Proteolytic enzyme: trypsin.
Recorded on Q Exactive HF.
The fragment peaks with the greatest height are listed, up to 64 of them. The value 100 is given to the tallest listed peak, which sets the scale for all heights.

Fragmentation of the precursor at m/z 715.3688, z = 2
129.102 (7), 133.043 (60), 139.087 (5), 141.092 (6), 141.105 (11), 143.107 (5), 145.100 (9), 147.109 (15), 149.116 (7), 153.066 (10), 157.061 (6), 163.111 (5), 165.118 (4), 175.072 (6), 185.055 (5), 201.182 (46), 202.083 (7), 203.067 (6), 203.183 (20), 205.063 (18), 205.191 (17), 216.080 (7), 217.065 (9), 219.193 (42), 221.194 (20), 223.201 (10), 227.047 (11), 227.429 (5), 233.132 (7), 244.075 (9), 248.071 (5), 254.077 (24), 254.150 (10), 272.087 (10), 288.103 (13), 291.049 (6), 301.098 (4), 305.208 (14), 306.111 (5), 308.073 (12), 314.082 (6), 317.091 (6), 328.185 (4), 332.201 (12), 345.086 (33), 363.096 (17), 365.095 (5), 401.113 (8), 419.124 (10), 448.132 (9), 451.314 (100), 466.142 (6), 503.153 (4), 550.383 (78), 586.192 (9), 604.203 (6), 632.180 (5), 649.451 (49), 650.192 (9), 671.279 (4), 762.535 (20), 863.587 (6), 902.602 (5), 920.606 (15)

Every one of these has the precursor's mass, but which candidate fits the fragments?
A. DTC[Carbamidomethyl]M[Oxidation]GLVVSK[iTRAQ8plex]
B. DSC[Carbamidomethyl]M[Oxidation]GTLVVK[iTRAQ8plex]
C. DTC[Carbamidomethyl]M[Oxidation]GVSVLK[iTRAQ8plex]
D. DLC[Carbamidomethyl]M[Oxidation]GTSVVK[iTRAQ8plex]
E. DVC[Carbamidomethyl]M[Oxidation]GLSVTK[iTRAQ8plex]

Candidate B. Matched b and y ions: 1 for A, 8 for B, 1 for C, 3 for D and 1 for E.

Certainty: confident, 99%
Fragment ions:
- imm. C(cam), 133.043
- a2, 175.072
- b2-H2O, 185.055
- b2, 203.067
- int M[Oxidation]GT-H2O, 288.103
- int M[Oxidation]GT, 306.111
- b3-H2O, 345.086
- b3, 363.096
- int C[Carbamidomethyl]M[Oxidation]G, 365.095
- y1, 451.314
- int C[Carbamidomethyl]M[Oxidation]GT, 466.142
- b5-CH4SO, 503.153
- y2, 550.383
- b6-CH4SO, 604.203
- y3, 649.451
- b6-H2O, 650.192
- y4, 762.535
- y5, 863.587
- y6-H2O, 902.602
- y6, 920.606